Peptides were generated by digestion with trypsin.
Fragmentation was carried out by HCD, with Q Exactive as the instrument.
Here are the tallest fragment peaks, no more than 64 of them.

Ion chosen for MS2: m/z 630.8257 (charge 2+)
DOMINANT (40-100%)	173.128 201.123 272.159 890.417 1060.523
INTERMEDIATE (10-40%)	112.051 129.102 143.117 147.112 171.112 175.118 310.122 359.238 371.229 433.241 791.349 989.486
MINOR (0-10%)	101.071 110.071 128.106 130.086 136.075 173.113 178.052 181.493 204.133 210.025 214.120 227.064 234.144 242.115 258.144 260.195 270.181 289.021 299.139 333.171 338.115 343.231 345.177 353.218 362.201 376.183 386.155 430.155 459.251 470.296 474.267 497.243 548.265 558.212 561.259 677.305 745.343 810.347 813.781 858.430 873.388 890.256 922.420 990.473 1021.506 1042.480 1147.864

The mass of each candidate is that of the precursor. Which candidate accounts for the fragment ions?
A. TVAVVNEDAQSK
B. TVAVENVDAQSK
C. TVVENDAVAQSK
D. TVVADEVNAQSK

TVAVVNEDAQSK, option A.

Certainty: confident, 99%
Labelled peaks:
- immonium Q, 101.071
- y1-18, 129.102
- y1-17, 130.086
- int VA-28, 143.117
- y1, 147.112
- int VA, 171.112
- a2, 173.128
- b2, 201.123
- int VN, 214.120
- y2, 234.144
- int VAV, 270.181
- b3, 272.159
- a4, 343.231
- y3-17, 345.177
- b4-18, 353.218
- y3, 362.201
- b4, 371.229
- int NEDA, 430.155
- y4, 433.241
- b5, 470.296
- y5, 548.265
- y6, 677.305
- y7, 791.349
- y8-17, 873.388
- y8, 890.417
- y9, 989.486
- y10, 1060.523